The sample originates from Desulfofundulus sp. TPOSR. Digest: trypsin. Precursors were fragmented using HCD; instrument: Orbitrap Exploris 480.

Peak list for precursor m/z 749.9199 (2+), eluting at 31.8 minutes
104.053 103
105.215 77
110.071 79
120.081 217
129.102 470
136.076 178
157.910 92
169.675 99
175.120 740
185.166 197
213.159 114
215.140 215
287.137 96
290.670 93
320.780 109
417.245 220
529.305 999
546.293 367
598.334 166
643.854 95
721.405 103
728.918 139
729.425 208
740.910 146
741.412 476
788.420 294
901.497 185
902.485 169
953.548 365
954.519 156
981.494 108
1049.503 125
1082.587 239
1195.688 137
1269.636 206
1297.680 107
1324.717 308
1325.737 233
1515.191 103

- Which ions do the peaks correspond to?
  175.12 = y(1) +R, 417.25 = y(3) +LE, 546.29 = y(4) +E, 788.42 = y(6) +LE, 901.50 = y(7) +L, 529.31 = y(8)++ +R, 213.16 = b(2) +VL, 598.33 = b(5) +NDR, 953.55 = b(8) +LLE, 1082.59 = b(9) +E, 1195.69 = b(10) +L, 1324.72 = b(11) +E, 287.14 = y(2)-NH3, 1269.64 = y(10)-NH3, 185.17 = a(2), 740.91 = prec-H2O++, 741.41 = prec-NH3++

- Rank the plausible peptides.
  1) VLNDRLLEELER (confidence 99%)

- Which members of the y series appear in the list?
  y1, y3, y4, y6, y7 and y8.

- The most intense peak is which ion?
  m/z 529.305 is labelled y(8)++, which refers to the last 8 residues (RLLEELER), charge 2+.

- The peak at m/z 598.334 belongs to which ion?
  m/z: 598.334 | Ion: b(5) | Description: the first 5 residues (VLNDR), charge 1+

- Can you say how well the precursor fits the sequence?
  The computed m/z is 749.9148; the error is therefore +6.8 ppm.